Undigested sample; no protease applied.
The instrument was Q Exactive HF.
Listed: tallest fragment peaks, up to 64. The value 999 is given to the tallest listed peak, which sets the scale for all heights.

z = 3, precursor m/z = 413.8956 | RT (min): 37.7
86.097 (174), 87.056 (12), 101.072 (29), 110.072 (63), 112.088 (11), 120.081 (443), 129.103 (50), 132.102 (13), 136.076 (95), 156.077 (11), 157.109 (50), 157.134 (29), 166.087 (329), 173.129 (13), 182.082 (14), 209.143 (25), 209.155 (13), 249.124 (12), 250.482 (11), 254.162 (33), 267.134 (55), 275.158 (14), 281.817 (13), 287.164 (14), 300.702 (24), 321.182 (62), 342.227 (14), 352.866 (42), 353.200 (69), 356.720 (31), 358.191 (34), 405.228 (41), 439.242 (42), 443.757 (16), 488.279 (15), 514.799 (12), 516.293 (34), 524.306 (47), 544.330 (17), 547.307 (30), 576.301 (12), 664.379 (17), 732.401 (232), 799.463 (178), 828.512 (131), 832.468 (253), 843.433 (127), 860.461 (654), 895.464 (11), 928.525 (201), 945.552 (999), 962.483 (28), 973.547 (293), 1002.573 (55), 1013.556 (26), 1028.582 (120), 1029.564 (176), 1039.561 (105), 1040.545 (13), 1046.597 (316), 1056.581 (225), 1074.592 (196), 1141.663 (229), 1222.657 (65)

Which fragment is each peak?
y_1 166.09
y_2 267.13
y_5 664.38
b_2 254.16
b_4 439.24
b_5 576.30
b_6 732.40
b_7 860.46
b_8 973.55
b_9 1074.59
y_2-H2O 249.12
b_6-NH3^2 358.19
b_7-NH3 843.43
b_9-H2O 1056.58
a_7 832.47
a_8 945.55
a_9 1046.60
Imm-L/I 86.10
Imm-N 87.06
Imm-Q 101.07
Imm-H 110.07
Imm-R-NH3 112.09
Imm-F 120.08

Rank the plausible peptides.
RPANHRQLTF 0.99